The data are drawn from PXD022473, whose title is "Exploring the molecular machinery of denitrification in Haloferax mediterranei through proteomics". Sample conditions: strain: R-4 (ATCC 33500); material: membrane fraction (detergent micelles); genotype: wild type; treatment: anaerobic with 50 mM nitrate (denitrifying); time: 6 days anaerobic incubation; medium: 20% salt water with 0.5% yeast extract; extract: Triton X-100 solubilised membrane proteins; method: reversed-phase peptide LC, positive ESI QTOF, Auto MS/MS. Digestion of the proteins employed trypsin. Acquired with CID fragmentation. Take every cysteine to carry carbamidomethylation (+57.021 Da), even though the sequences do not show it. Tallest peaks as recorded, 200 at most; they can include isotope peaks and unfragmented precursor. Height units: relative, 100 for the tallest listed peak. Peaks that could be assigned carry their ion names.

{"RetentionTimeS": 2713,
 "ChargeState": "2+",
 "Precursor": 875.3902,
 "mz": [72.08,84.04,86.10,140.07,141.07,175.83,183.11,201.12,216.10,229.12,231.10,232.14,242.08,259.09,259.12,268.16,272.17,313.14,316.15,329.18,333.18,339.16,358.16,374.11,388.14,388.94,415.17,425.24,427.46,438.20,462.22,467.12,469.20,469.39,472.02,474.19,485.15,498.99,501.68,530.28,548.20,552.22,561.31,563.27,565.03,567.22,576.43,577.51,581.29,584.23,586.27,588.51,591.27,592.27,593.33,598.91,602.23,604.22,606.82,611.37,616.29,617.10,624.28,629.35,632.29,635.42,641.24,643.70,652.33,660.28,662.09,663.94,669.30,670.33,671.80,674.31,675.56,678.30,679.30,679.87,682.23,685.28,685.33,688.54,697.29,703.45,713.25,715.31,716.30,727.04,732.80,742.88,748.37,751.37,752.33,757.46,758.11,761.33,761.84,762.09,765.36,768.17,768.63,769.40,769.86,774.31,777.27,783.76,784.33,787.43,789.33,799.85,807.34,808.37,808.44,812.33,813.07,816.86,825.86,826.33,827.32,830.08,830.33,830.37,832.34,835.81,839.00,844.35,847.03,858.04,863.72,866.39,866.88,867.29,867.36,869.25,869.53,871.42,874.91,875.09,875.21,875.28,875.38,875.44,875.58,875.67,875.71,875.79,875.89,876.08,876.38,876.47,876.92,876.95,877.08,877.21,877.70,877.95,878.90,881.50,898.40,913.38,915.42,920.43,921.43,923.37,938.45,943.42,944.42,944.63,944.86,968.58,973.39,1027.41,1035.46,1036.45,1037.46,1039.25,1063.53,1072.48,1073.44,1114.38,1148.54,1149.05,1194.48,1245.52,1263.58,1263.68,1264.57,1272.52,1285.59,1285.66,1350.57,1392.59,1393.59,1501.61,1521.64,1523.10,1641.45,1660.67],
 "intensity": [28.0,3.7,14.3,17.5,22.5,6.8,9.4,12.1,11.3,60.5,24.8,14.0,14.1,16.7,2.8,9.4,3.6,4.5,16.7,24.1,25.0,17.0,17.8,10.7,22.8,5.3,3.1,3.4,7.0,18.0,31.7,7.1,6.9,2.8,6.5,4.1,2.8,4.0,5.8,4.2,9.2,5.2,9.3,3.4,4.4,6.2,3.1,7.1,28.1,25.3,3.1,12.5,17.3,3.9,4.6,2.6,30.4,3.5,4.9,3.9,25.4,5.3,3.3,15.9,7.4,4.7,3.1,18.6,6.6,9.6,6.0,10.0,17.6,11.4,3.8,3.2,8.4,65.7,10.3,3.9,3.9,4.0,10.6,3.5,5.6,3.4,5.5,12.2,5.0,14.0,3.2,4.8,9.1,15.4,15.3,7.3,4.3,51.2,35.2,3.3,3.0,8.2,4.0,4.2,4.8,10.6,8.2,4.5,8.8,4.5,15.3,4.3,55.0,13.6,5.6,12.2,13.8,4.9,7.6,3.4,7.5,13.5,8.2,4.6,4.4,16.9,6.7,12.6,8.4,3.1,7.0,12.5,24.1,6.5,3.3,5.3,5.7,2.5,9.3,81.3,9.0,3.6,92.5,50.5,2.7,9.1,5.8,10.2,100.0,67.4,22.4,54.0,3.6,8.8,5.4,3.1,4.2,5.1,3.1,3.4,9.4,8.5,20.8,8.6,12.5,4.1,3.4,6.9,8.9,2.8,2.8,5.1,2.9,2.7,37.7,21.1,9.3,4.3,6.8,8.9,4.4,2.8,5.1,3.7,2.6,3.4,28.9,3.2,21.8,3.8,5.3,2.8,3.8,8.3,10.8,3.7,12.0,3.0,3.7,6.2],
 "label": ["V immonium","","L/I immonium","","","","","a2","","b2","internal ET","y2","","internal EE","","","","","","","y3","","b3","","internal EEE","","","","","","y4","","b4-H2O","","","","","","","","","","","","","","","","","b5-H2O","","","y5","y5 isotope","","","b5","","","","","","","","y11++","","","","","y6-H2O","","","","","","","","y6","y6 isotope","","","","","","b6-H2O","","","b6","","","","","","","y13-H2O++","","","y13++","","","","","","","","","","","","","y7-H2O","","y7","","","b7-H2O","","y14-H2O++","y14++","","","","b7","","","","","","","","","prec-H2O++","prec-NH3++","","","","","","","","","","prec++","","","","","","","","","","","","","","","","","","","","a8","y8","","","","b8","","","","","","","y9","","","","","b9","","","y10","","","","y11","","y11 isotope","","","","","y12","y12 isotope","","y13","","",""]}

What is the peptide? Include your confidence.
VEEEDLDLESEETGR
Estimated confidence: 0.99

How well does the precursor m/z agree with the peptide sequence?
Expected m/z 875.3867; deviation +4.0 ppm.